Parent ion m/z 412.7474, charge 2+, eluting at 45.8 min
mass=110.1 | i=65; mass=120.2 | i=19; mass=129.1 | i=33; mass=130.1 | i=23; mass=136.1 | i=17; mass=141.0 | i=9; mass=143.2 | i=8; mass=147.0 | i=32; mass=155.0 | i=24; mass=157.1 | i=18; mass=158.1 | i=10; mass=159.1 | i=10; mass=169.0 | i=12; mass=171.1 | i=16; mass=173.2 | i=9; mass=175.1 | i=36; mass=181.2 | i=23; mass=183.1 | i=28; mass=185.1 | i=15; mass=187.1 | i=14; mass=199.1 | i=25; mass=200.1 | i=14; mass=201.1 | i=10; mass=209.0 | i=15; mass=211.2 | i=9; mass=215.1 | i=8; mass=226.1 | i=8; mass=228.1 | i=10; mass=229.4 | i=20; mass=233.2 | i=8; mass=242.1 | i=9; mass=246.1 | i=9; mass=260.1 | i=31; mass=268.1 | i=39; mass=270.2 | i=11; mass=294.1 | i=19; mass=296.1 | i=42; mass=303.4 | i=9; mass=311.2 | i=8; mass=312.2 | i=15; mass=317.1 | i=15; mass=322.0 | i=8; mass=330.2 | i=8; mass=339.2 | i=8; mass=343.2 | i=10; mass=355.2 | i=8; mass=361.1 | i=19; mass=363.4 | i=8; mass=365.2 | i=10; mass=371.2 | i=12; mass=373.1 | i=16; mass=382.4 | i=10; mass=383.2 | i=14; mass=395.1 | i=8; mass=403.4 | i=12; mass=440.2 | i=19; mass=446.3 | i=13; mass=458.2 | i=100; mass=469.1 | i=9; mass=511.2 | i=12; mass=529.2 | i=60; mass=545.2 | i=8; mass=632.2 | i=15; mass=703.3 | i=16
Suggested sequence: (-17.03)-QAIAPTLK (0.99)
Modifications: cyclisation to pyroglutamate on the N-terminus | Theoretical neutral mass: 823.4804 Da | Error: -0.1 ppm | Explained intensity: 36% | Backbone bonds with an ion: 6 of 7 | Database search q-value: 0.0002 | Order not shown by the fragments: Q1-A2
Assignments: 147.0 (y1); 155.0 (a2); 183.1 (b2); 242.1 (y2-H2O); 260.1 (y2); 268.1 (a3); 296.1 (b3); 343.2 (y3-H2O); 361.1 (y3); 440.2 (y4-H2O); 458.2 (y4); 529.2 (y5)

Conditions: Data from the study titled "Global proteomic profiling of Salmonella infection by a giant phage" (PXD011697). The biological material was derived from Salmonella phage SPN3US. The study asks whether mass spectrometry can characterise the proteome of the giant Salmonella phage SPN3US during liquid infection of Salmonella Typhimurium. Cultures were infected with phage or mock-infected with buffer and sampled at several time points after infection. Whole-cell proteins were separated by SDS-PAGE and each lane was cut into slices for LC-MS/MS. The sample: material: cells; medium: M9CA medium with glucose. For digestion, trypsin was used. Spectra were acquired on Orbitrap Fusion Lumos. Expect fragment mass errors of up to 0.5 m/z.